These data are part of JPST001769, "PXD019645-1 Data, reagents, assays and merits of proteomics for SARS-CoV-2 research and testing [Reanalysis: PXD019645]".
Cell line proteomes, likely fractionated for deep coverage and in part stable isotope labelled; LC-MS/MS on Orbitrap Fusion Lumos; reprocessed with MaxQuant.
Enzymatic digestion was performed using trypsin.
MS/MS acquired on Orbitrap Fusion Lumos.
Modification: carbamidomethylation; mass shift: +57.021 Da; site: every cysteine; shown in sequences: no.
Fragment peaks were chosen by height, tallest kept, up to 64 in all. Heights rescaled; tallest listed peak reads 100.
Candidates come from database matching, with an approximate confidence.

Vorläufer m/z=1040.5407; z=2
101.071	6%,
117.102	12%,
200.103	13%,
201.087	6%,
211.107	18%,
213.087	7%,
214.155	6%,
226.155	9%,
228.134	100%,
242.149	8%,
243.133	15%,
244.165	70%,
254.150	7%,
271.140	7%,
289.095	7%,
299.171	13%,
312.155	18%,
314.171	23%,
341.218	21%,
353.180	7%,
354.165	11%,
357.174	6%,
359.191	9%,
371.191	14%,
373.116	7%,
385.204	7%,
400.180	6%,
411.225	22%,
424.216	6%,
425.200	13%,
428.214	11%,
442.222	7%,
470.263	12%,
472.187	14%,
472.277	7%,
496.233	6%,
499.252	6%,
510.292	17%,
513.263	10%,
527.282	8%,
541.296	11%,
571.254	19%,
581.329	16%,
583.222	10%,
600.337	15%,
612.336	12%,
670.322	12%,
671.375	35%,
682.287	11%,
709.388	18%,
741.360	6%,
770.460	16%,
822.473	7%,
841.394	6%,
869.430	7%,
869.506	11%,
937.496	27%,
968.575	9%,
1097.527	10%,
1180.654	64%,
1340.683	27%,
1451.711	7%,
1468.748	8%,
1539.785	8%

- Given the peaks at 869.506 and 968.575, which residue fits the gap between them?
  Here the gap is 99.069, a match for valine (V) with its residue mass of 99.068.

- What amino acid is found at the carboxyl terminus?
  That is lysine (K).

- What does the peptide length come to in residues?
  19 residues long.

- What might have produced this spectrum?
  VQIEAAQCPDVVVAQIDPK
Confidence in the match: firm

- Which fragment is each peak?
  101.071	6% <imm(Q)>,
117.102	12% <?>,
200.103	13% <internal AQ>,
201.087	6% <internal EA>,
211.107	18% <b(2)-NH3>,
213.087	7% <internal PD>,
214.155	6% <internal QI-CO>,
226.155	9% <y(2)-H2O>,
228.134	100% <b(2)>,
242.149	8% <internal QI>,
243.133	15% <internal IE>,
244.165	70% <y(2)>,
254.150	7% <?>,
271.140	7% <internal AAQ>,
289.095	7% <internal QC>,
299.171	13% <internal VAQ>,
312.155	18% <internal PDV>,
314.171	23% <internal IEA>,
341.218	21% <b(3)>,
353.180	7% <internal QIE-H2O>,
354.165	11% <?>,
357.174	6% <internal QID>,
359.191	9% <y(3)>,
371.191	14% <internal QIE>,
373.116	7% <internal CPD>,
385.204	7% <?>,
400.180	6% <internal EAAQ>,
411.225	22% <internal PDVV>,
424.216	6% <?>,
425.200	13% <?>,
428.214	11% <internal AQID>,
442.222	7% <?>,
470.263	12% <b(4)>,
472.187	14% <internal CPDV>,
472.277	7% <y(4)>,
496.233	6% <?>,
499.252	6% <?>,
510.292	17% <internal PDVVV>,
513.263	10% <?>,
527.282	8% <?>,
541.296	11% <b(5)>,
571.254	19% <?>,
581.329	16% <internal PDVVVA>,
583.222	10% <?>,
600.337	15% <y(5)>,
612.336	12% <b(6)>,
670.322	12% <?>,
671.375	35% <y(6)>,
682.287	11% <?>,
709.388	18% <?>,
741.360	6% <?>,
770.460	16% <?>,
822.473	7% <?>,
841.394	6% <?>,
869.430	7% <?>,
869.506	11% <y(8)>,
937.496	27% <?>,
968.575	9% <y(9)>,
1097.527	10% <?>,
1180.654	64% <y(11)>,
1340.683	27% <y(12)>,
1451.711	7% <y(13)-NH3>,
1468.748	8% <y(13)>,
1539.785	8% <y(14)>

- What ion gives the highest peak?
  The ion b(2) gives the peak at m/z 228.134; it corresponds to the first 2 residues (VQ), charge 1+.

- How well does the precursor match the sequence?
  A theoretical m/z of 1040.5408 puts the error at -0.1 ppm.

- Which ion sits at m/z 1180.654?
  m/z 1180.654, ion y(11), the last 11 residues (PDVVVAQIDPK), charge 1+.

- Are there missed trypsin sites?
  None were missed.